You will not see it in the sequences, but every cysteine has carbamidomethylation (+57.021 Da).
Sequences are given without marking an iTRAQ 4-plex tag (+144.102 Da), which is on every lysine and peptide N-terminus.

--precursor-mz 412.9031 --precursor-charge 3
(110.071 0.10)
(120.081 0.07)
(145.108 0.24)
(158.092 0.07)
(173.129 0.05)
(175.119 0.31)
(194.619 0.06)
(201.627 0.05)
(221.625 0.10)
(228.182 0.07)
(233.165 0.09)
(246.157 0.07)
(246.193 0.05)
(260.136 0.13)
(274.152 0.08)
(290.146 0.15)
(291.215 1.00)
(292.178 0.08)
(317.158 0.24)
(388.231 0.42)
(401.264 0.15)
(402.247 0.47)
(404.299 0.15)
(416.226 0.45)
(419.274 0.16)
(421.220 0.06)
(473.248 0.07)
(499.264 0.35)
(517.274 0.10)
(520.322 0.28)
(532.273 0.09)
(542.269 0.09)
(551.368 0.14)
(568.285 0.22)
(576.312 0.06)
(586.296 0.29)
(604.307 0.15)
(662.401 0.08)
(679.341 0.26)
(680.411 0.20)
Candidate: N(deam)GVTSLTQK (good)
Modifications: deamidation on N1; Elemental formula: C47[13C]6H93N13[15N]2O18; Mass error: -7.3 ppm; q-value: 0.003; Order not fixed by the main ion series: none
Assignments:
* 291.215 = y1
* 402.247 = y2-NH3
* 416.226 = b3
* 388.231 = a3
* 499.264 = b4-H2O
* 586.296 = b5-H2O
* 520.322 = y3
* 317.158 = b2
* 145.108 = tag ion
* 419.274 = y2
* 401.264 = y2-H2O
* 604.307 = b5
* 260.136 = b1
* 517.274 = b4
* 576.312 = a5
* 201.627 = y2-NH3++

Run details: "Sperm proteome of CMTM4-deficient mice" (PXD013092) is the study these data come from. The specimen is from Mus musculus. The sample: material: sperm; itraq mix: Cmtm4 knockout and wild type. The digestion used trypsin. Instrument = Q Exactive.